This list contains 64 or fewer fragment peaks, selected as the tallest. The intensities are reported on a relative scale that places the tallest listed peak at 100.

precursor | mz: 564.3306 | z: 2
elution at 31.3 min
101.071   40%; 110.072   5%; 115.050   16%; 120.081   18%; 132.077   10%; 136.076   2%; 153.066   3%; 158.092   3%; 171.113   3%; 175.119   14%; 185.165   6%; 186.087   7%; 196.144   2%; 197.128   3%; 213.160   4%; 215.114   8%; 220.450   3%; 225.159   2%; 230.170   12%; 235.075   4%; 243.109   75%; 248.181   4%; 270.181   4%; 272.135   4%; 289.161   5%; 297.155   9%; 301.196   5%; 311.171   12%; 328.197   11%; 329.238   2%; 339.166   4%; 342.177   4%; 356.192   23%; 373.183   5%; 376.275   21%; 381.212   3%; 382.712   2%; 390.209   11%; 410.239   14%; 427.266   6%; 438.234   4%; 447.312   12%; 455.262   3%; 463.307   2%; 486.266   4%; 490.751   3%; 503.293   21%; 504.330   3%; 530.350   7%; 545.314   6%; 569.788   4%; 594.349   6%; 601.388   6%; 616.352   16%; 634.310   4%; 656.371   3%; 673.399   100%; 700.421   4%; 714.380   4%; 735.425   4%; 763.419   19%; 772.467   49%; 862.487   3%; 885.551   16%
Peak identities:
y1+ +R 175.119
y2+ +N 289.161
y3+ +T 390.209
y4+ +L 503.293
y6+ +GI 673.399
y7+ +V 772.467
y8+ +L 885.551
b2+ +GG 115.050
b3+ +Q 243.109
b4+ +L 356.192
b5+ +V 455.262
y1-NH3+ 158.092
y2-NH3+ 272.135
y3-NH3+ 373.183
y4-NH3+ 486.266
y6-NH3+ 656.371
y6-H2O++ 328.197
b4-NH3+ 339.166
b5-NH3+ 438.234
a3+ 215.114
a5+ 427.266
GI internal 171.113
LV-CO internal 185.165
GQ internal 186.087
LV internal 213.160
LVG internal 270.181
imm(Q) 101.071
Candidate sequences: {"GGQLVGILTNR": "99%"}
Elemental formula: C48H86N16O15
Calculated mass: 1126.6459 Da
Precursor error: +0.7 ppm
Intensity explained: 65%
Bonds covered: 8 of 10
Protein: Inosine-5'-monophosphate dehydrogenase (guaB, A0A6P1ZEJ9)
Species: Oceanidesulfovibrio marinus
Neutral mass: 1126.647 Da
Order not shown by the fragments: G6-I7

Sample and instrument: Sample species: Oceanidesulfovibrio marinus. Sample conditions: run type: fraction series; strain: CS1; material: cells. Protease for the digest: trypsin. Peptides were fragmented with HCD and the spectra were recorded on Q Exactive Plus.